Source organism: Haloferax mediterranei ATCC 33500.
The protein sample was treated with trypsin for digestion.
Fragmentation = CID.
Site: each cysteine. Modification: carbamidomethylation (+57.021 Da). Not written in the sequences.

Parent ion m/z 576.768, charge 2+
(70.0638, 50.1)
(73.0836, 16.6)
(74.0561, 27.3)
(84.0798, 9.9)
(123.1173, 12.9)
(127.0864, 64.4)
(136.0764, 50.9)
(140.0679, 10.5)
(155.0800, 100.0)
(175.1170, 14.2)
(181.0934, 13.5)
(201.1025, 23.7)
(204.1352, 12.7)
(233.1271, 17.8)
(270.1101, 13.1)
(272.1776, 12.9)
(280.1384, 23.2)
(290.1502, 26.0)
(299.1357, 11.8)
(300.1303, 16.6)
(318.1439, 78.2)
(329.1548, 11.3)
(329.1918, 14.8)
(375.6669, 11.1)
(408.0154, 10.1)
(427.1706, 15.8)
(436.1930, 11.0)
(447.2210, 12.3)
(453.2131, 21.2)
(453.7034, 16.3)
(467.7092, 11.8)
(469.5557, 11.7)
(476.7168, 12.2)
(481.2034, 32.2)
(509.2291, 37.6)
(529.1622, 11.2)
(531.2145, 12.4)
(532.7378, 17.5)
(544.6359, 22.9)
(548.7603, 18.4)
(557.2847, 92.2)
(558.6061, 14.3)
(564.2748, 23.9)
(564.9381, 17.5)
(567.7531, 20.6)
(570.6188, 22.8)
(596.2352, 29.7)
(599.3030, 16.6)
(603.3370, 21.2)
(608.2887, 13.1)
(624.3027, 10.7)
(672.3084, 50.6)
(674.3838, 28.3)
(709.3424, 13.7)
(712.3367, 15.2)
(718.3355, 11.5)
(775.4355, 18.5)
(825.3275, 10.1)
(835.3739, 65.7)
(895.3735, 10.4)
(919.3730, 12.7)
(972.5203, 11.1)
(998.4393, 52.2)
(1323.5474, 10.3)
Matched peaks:
* 175.1170 = y1 +R
* 329.1918 = y3 +GP
* 557.2847 = y5 +PM
* 672.3084 = y6 +D
* 835.3739 = y7 +Y
* 998.4393 = y8 +Y
* 155.0800 = b2 +GP
* 318.1439 = b3 +Y
* 481.2034 = b4 +Y
* 596.2352 = b5 +D
* 300.1303 = b3-H2O
* 127.0864 = a2
* 290.1502 = a3
* 453.2131 = a4
* 567.7531 = precursor-H2O++
* 70.0638 = P immonium
* 136.0764 = Y immonium
Potential peptides:
  GPYYDPMGPR | very likely
PTMs: none
Molecular formula: C52H73N13O15S
Intensity explained: 52%
Bond coverage: 6 of 9
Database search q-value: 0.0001
Source protein: Phosphosulfolactate synthase (HFX_5167, I3R9U1)
Position in protein: 30-39
Measured neutral mass: 1151.521 Da